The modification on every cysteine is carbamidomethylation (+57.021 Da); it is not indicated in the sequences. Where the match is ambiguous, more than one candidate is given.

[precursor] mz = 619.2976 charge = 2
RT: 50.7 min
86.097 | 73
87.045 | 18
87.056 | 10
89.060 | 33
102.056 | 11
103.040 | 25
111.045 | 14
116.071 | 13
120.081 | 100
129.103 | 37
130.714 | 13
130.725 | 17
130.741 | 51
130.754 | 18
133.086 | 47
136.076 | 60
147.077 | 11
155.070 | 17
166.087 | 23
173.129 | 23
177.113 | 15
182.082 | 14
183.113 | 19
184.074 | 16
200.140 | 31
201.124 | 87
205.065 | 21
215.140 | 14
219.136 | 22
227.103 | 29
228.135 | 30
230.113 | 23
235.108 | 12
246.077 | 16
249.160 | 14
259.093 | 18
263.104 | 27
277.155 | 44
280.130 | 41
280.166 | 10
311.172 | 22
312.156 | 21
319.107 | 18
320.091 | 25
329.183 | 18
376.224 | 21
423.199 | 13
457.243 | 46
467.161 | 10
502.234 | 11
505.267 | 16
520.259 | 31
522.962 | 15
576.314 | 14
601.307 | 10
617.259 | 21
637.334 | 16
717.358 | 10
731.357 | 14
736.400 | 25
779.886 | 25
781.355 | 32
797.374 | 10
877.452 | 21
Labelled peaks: 87.06 -> immonium N | 120.08 -> immonium F | 166.09 -> y1 | 200.14 -> a2 | 228.14 -> b2 | 263.10 -> y2-NH3 | 280.13 -> y2 | 311.17 -> b3-H2O | 312.16 -> b3-NH3 | 319.11 -> int(GM[+15.9949]N) | 329.18 -> b3 | 457.24 -> b4 | 467.16 -> y4-NH3 | 502.23 -> int(PTVGM[+15.9949]) | 637.33 -> b6-H2O | 717.36 -> y7-CH4SO | 736.40 -> b7-H2O | 781.36 -> y7
What it could be:
- QVTQPTVGM[+15.9949]NF	very strong, 99%
Modifications: oxidation on M9
Monoisotopic mass: 1236.5809 Da
Precursor mass error: -0.2 ppm
Matched intensity: 31%
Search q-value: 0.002
Neutral mass: 1236.581 Da
Stretches of unproven order: Q1-V2, P5-M9

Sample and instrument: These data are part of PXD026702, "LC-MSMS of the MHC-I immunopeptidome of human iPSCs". Organism: Homo sapiens. Which protease was used? None; the peptides were measured undigested. Spectrometer: Q Exactive HF.